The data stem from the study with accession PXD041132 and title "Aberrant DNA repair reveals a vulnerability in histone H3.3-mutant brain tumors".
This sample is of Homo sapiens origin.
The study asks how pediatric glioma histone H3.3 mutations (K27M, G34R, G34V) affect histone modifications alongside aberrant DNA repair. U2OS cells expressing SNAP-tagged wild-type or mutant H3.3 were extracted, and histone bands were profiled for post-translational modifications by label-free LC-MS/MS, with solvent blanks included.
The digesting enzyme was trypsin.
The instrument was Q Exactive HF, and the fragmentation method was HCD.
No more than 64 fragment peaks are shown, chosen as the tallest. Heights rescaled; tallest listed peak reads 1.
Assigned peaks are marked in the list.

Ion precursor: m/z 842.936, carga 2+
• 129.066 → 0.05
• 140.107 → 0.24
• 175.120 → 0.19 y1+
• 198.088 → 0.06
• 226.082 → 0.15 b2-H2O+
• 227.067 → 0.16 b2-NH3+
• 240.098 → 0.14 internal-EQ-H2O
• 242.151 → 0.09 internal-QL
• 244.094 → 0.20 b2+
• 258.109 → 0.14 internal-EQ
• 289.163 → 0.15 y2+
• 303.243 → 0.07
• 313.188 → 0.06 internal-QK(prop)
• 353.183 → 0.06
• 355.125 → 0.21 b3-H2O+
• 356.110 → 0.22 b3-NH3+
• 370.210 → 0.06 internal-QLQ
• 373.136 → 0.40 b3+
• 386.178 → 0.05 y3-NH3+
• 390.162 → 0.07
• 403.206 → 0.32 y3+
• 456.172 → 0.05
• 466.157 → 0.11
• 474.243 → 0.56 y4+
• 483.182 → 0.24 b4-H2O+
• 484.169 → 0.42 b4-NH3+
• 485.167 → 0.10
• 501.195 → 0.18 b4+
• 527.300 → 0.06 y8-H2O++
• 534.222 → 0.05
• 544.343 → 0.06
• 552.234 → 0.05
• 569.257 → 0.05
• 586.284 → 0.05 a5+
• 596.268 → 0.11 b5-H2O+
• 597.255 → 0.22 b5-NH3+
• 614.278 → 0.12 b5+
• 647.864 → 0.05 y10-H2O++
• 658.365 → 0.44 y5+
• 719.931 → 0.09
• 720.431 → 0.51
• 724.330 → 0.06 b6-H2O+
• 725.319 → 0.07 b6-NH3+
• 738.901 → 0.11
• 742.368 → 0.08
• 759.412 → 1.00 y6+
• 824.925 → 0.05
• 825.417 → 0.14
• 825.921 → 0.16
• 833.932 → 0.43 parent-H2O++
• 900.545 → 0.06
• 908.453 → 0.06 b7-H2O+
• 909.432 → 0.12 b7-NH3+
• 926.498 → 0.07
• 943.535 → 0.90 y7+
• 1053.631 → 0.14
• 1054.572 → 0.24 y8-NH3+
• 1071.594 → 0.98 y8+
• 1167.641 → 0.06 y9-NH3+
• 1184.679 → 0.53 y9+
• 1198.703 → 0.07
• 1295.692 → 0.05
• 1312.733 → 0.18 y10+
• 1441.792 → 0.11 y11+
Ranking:
#1 QDEQLQK(prop)TK(prop)ANNR - 90%
Theoretical neutral mass: 1683.8540 Da
Explained intensity: 79%
Cleavages seen: 11 of 12
Protein match: Clathrin light chain A (CLTA, P09496)
Protein positions: 150-162
Taxon: Homo sapiens
Residues whose order the peaks leave open: Q1-D2